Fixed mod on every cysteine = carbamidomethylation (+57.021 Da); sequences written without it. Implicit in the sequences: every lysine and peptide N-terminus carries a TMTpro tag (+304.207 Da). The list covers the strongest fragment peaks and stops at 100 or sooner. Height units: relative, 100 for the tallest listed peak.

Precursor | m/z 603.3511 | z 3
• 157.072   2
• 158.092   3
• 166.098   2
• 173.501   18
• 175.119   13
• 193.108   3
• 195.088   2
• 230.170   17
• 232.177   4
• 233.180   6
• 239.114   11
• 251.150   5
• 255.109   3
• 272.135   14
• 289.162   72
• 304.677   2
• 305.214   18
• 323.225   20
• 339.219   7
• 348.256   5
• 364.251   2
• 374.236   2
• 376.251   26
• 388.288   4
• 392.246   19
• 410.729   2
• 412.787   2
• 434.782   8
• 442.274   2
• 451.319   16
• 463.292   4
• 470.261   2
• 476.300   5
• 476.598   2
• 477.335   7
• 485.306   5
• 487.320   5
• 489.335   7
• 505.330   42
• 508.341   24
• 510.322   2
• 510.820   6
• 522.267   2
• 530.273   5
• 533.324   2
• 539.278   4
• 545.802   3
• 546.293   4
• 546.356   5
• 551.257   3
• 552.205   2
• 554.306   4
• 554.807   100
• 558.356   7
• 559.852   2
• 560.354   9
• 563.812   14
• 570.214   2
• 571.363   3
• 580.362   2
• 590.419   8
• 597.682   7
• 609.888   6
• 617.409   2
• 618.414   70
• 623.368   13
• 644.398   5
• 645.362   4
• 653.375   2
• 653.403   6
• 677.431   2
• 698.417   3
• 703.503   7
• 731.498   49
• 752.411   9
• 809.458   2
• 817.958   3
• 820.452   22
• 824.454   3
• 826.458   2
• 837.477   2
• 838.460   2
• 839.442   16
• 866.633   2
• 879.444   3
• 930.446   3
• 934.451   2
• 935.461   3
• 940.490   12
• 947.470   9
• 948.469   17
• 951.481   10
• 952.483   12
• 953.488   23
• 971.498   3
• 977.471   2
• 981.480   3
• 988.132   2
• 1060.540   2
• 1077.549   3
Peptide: SIIIHTSEDGK
Reliability: 99%
Mods: only the fixed ones | Molecular formula: C67[13C]14H136N16[15N]4O25 | Calculated mass: 1807.0337 Da | Bonds covered: 10 of 10 | Protein's organism: Rattus norvegicus | Measured neutral mass: 1807.031 Da | Order not shown by the fragments: none
Fragment assignments: 305.214: tag ion, 364.251: a1+, 392.246: b1+, 434.782: b5++, 451.319: y1+, 476.300: b6-H2O++, 477.335: a2+, 485.306: b6++, 487.320: b2-H2O+, 505.330: b2+, 508.341: y2+, 530.273: y7-H2O++, 539.278: y7++, 590.419: a3+, 597.682: p-NH3+++, 618.414: b3+, 623.368: y3+, 703.503: a4+, 731.498: b4+, 752.411: y4+, 839.442: y5+, 940.490: y6+, 1077.549: y7+

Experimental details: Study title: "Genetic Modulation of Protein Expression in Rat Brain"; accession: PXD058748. Origin (species): Rattus norvegicus. Sample conditions: material: whole brain. The proteins were cleaved with trypsin. The measurements used Orbitrap Fusion as the mass spectrometer and HCD for fragmentation.